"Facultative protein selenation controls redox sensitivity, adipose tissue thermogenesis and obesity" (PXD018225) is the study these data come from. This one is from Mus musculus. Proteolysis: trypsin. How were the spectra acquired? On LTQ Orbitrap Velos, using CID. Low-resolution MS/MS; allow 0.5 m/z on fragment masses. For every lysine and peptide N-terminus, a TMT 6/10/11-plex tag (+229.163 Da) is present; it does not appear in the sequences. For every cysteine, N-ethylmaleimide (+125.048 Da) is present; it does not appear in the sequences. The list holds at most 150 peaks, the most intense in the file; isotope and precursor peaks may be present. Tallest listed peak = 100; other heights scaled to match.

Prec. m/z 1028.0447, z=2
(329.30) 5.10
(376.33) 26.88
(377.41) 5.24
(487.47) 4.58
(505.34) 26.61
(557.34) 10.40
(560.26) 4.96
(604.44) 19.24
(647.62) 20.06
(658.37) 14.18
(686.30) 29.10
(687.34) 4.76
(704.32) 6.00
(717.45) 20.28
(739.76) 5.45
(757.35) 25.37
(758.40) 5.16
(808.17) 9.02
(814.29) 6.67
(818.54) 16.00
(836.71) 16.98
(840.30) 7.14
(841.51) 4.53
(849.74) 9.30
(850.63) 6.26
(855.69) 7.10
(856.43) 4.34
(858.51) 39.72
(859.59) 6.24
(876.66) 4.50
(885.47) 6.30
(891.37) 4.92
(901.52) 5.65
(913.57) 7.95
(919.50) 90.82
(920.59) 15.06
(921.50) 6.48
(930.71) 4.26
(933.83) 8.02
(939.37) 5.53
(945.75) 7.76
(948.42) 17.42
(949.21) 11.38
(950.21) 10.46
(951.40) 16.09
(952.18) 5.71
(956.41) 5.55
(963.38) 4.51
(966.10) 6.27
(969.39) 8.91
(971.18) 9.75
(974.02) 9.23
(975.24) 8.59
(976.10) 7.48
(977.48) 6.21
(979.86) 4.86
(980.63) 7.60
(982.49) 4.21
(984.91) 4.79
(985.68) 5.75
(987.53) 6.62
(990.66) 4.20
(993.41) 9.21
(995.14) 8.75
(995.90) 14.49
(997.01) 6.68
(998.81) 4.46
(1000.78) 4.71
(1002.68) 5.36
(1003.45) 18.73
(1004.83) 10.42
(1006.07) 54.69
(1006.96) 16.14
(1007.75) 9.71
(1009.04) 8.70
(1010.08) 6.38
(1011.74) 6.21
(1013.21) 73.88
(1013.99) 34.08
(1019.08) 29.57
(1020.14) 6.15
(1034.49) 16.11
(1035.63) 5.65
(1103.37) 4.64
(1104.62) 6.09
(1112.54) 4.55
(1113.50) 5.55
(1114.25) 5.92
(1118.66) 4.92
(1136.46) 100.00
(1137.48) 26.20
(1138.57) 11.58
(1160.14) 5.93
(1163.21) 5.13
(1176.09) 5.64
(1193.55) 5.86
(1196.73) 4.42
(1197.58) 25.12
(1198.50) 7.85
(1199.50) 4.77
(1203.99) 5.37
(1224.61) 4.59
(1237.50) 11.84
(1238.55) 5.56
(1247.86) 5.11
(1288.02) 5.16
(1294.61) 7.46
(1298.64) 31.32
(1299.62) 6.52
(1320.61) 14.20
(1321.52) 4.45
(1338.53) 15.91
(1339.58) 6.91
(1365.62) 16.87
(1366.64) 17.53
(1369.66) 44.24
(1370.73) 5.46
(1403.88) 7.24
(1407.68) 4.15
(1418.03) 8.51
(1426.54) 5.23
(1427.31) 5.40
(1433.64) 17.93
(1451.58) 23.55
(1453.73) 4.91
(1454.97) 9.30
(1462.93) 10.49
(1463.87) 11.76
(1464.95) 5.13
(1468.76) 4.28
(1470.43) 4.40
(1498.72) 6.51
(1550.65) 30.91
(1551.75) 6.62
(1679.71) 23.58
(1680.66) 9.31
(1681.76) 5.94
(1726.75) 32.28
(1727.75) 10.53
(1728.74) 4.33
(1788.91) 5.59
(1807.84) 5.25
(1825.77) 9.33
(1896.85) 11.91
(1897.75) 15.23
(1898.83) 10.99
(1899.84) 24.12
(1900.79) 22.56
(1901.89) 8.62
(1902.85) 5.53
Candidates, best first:
#1 VCEATYDTTLVEK - secure, 99%
PTMs: only the fixed ones
Monoisotopic mass: 2054.0648 Da
Mass error: +4.9 ppm
Explained intensity: 49%
Precursor neutral mass: 2054.075 Da
Fragment assignments:
y1 376.33
y2 505.34
y3 604.44
y4 717.45
y5 818.54
y6 919.50
y7 1034.49
y8 1197.58
y9 1298.64
y10 1369.66
y11 1498.72
y12 1726.75
b1 329.30
b2 557.34
b3 686.30
b4 757.35
b5 858.51
b7 1136.46
b8 1237.50
b9 1338.53
b10 1451.58
b11 1550.65
b12 1679.71
y6-H2O 901.52
b5-H2O 840.30
b6-H2O 1003.45
b9-H2O 1320.61
b10-H2O 1433.64
a3 658.37
a6 993.41
precursor-H2O^2+ 1019.08
y1 M+1 377.41
b3 M+1 687.34
b4 M+1 758.40
b5 M+1 859.59
y6 M+1 920.59
y7 M+1 1035.63
b7 M+1 1137.48
y8 M+1 1198.50
b8 M+1 1238.55
y9 M+1 1299.62
b9-H2O M+1 1321.52
b9 M+1 1339.58
y10 M+1 1370.73
b11 M+1 1551.75
b12 M+1 1680.66
y12 M+1 1727.75